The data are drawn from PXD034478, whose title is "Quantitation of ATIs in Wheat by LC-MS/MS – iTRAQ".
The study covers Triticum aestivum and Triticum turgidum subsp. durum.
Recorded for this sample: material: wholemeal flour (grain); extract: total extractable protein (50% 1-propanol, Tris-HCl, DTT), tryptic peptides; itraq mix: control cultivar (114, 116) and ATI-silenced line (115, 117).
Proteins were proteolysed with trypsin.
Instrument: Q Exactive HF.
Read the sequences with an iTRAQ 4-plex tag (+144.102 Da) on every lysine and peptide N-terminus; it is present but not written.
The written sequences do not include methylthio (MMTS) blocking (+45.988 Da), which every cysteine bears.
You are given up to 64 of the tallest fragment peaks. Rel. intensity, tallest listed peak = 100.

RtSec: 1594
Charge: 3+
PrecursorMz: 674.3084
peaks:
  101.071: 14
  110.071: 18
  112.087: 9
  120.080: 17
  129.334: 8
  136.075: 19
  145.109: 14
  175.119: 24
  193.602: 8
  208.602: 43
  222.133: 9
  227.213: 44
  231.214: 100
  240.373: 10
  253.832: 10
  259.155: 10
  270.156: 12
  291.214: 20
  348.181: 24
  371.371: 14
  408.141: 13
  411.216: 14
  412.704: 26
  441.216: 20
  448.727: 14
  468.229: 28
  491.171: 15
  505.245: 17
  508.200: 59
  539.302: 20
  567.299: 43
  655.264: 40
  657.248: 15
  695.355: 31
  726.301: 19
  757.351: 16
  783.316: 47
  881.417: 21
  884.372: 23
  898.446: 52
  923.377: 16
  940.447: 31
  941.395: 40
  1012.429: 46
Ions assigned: 101.071 -> imm(Q), 110.071 -> imm(H), 112.087 -> imm(R-NH3), 120.080 -> imm(F), 145.109 -> cleaved tag, 175.119 -> y1, 348.181 -> b5^2, 411.216 -> b2, 412.704 -> b6^2, 441.216 -> b7^2, 468.229 -> b3, 491.171 -> y4-NH3, 505.245 -> b8^2, 508.200 -> y4, 539.302 -> a4, 567.299 -> b4, 655.264 -> y5, 695.355 -> b5, 726.301 -> y6, 757.351 -> b14^2, 783.316 -> y7, 881.417 -> b7, 884.372 -> y8, 923.377 -> y9-H2O, 941.395 -> y9, 1012.429 -> y10
What it could be:
- EHGVQEGQAGTGAFPSCR (confident, 99%)
Elemental formula: C80[13C]3H129N26[15N]O28S2
Monoisotopic mass: 2019.9013 Da
Bonds covered: 14 of 17
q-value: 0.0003
Precursor neutral mass: 2019.903 Da